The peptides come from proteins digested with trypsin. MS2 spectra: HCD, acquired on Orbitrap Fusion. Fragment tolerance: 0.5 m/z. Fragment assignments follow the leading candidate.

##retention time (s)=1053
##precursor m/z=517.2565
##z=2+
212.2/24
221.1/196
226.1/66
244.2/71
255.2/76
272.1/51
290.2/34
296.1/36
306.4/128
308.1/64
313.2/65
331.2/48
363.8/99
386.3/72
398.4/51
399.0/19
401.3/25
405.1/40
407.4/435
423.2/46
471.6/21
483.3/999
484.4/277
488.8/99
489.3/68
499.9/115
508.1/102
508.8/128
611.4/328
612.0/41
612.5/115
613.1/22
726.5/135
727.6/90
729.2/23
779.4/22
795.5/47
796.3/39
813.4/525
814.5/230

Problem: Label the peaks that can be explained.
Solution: 272.1 y(2) +PR, 386.3 y(3) +N, 483.3 y(4) +P, 611.4 y(5) +K, 306.4 y(5)(2+), 726.5 y(6) +D, 363.8 y(6)(2+), 813.4 y(7) +S, 407.4 y(7)(2+), 488.8 y(8)(2+) +Y, 221.1 b(2) +GY, 308.1 b(3) +S, 423.2 b(4) +D, 255.2 y(2)-17, 795.5 y(7)-18, 290.2 b(3)-18, 405.1 b(4)-18, 508.1 precursor-18(2+), 484.4 y(4) M+1, 814.5 y(7) M+1

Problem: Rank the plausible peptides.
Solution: {"GYSDKPNPR": 0.99}